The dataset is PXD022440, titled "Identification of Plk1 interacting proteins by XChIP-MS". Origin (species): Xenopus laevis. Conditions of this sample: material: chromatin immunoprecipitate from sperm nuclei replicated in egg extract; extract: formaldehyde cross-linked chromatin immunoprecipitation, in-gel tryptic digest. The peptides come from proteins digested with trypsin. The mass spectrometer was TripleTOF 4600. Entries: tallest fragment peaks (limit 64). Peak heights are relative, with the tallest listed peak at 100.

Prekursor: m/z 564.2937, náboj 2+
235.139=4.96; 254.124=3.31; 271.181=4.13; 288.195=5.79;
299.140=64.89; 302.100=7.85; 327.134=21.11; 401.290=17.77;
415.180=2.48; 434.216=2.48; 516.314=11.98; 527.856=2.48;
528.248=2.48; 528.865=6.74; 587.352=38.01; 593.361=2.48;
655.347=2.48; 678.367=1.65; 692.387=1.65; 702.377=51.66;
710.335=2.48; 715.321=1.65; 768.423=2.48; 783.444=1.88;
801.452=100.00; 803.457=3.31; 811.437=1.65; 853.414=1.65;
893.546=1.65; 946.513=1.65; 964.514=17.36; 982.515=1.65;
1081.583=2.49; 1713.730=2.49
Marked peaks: y_3 at 401.290, y_4 at 516.314, y_5 at 587.352, y_6 at 702.377, y_7 at 801.452, y_8 at 964.514, b_2 at 327.134, y_2-NH3 at 271.181, y_7-H2O at 783.444, y_8-H2O at 946.513, a_2 at 299.140, int(DAD) at 302.100
Leading candidate: YYVDADLLR (confidence 0.99)
Molecular formula: C52H78N12O16
Monoisotopic mass: 1126.5659 Da
Precursor error: +6.2 ppm